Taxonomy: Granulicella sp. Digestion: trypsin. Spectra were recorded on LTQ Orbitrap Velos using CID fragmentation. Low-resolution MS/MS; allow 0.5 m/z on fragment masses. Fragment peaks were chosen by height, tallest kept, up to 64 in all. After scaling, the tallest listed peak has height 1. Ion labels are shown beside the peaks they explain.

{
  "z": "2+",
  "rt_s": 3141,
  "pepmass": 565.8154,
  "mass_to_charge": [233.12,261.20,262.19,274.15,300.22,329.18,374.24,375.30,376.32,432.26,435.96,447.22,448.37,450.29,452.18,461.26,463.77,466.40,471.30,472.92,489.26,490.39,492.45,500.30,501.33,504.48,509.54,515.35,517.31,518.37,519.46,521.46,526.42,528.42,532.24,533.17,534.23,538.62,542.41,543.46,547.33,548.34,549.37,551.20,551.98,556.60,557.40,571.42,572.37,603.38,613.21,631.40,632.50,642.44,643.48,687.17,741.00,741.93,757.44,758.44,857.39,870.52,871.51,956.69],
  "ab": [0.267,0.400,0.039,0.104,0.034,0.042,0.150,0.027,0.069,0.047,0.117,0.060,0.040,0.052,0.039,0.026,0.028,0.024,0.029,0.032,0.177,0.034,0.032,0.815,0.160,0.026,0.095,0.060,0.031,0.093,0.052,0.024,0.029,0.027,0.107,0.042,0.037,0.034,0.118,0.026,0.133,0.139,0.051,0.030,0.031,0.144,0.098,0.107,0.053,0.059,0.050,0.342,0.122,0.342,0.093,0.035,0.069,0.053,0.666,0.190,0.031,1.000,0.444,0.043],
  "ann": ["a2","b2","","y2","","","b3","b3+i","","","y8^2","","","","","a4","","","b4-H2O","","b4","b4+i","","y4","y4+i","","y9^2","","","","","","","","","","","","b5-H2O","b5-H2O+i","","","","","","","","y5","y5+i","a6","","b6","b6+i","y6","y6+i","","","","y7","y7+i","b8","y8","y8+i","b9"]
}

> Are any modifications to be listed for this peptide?
None.

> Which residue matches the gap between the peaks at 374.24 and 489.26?
That is a gap of 115.02, so it matches aspartate (D) (residue mass 115.03).

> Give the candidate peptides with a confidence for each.
IFLDAAPEVR, 99%

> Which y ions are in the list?
y2, y4, y5, y6, y7, y8 and y9.

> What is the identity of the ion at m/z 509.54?
The ion y9^2 gives the peak at m/z 509.54; it corresponds to the last 9 residues (FLDAAPEVR), charge 2+.

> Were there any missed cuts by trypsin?
No, none.